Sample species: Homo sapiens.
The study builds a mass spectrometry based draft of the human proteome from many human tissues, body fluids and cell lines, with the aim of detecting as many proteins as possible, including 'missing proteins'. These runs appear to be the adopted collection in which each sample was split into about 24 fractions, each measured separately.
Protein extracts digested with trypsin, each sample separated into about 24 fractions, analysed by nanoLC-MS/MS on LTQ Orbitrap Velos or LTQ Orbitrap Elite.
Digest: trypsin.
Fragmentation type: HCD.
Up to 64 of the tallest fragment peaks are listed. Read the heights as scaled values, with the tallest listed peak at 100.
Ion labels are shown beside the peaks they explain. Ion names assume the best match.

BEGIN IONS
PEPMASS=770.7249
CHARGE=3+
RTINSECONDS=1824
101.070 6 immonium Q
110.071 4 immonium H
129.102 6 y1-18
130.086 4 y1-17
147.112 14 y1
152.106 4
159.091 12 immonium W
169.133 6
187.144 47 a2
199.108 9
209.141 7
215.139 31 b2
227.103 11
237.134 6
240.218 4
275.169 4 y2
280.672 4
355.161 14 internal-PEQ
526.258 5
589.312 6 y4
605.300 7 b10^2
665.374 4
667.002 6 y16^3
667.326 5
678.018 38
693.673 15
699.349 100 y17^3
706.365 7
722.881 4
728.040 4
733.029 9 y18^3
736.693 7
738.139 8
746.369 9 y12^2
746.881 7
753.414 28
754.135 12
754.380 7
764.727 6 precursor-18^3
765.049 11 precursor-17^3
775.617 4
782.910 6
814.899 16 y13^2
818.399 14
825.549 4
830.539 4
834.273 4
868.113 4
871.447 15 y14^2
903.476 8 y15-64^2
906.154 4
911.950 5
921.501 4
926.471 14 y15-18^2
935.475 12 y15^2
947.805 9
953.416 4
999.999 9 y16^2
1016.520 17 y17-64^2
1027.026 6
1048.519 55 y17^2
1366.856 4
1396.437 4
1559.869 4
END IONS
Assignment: LTPEQLHSM(ox)RQAELAQWQK
Match probability: 99%
Molecular formula: C100H160N30O31S
Calculated mass: 2309.1586 Da
Error: -2.5 ppm
Share of listed intensity explained: 61%
Bonds covered: 11 of 18
Protein match: Cytochrome c oxidase assembly factor 3 homolog, mitochondrial (COA3, Q9Y2R0)
Residues: 30-48
Organism: Homo sapiens
Order not shown by the fragments: S8-R10, Q11-A15, Q16-W17